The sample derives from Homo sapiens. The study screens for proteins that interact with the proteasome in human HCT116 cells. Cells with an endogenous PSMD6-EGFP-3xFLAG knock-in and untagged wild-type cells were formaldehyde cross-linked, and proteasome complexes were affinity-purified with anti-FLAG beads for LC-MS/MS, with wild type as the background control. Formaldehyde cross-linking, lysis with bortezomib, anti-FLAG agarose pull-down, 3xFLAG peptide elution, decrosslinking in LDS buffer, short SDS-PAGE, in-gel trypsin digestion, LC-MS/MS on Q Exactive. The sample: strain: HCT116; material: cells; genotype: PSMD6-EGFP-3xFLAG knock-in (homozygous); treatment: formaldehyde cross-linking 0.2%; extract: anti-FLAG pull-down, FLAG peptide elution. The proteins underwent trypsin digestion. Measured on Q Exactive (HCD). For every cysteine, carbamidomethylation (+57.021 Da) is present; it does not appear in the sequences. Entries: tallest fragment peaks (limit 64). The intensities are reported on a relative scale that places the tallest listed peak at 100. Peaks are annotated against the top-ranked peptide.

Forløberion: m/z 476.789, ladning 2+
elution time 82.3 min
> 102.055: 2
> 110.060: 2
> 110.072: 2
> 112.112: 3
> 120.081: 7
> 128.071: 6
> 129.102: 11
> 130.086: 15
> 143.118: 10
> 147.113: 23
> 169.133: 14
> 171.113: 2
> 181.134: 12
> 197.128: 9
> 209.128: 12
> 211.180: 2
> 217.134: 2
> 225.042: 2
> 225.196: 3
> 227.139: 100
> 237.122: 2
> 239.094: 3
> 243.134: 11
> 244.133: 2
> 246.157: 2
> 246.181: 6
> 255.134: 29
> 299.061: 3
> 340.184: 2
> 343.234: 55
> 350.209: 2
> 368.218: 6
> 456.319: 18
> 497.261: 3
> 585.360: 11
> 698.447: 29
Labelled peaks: y1 +K = 147.113, y2 +V = 246.181, y3 +P = 343.234, y4 +L = 456.319, y5 +E = 585.360, y6 +I = 698.447, b2 +(+26.02)-EV = 255.134, b3 +I = 368.218, b4 +E = 497.261, y1-H2O = 129.102, y1-NH3 = 130.086, b2-H2O = 237.122, b3-H2O = 350.209, a1 = 128.071, a2 = 227.139, internal-PV-CO = 169.133, internal-PV = 197.128, internal-IE = 243.134, internal-ELP = 340.184, E immonium = 102.055
Sequence: (+26.02)-EVIELPVK [fairly high]
PTMs: an acetaldehyde adduct on the N-terminus; Share of listed intensity explained: 84%; From protein: 26S proteasome regulatory subunit 8 (PSMC5, P62195); Location: 163-170; Species: Homo sapiens; Residues whose order the peaks leave open: E1-V2